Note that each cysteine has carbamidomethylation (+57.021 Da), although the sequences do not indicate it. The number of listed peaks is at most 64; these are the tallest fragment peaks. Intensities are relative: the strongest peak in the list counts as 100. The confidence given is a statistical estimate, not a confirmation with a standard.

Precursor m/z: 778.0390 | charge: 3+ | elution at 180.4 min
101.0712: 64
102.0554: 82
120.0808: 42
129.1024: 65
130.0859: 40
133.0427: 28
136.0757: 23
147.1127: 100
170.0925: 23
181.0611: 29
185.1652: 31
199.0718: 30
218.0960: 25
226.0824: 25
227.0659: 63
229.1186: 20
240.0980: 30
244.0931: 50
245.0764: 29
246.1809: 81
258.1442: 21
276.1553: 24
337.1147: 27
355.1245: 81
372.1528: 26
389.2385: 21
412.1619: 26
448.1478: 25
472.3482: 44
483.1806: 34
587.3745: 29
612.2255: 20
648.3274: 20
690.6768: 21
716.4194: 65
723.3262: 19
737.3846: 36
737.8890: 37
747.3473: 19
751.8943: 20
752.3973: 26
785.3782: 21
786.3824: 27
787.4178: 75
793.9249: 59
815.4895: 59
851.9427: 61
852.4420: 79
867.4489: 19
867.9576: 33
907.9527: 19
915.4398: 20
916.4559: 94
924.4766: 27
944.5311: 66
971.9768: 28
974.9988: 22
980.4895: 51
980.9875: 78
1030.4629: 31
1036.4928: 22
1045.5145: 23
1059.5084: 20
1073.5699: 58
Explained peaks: 147.1127: y1 | 246.1809: y2 | 472.3482: y4 | 587.3745: y5 | 716.4194: y6 | 815.4895: y7 | 944.5311: y8 | 1073.5699: y9 | 751.8943: y12++ | 787.4178: y13++ | 851.9427: y14++ | 916.4559: y15++ | 980.4895: y16++ | 244.0931: b2 | 129.1024: y1-H2O | 130.0859: y1-NH3 | 907.9527: y15-NH3++ | 971.9768: y16-NH3++ | 1036.4928: y17-NH3++ | 226.0824: b2-H2O | 227.0659: b2-NH3 | 355.1245: b3-H2O | 483.1806: b4-H2O | 612.2255: b5-H2O | 102.0554: a1 | 229.1186: internal EV | 245.0764: internal ED | 372.1528: internal NQ(+0.98)Q | 101.0712: immonium Q | 133.0427: immonium C(cam) | 752.3973: y12++ 13C | 852.4420: y14++ 13C | 980.9875: y16++ 13C
Leading candidate: ENQ(+0.98)QEEARCLEEVEDLIVK
Match probability: 0.45
Runners-up: ENQQ(+0.98)EEARCLEEVEDLIVK (confidence 0.40); EN(+0.98)QQEEARCLEEVEDLIVK (confidence 0.15)
Protein match: 4-aminobutyrate aminotransferase, mitochondrial (ABAT, P80404)

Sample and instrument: The sample material stems from Homo sapiens. Experimental condition: method: Q Exactive, LC-MS/MS. Proteins were cut into peptides with trypsin. Fragment ions were generated by HCD.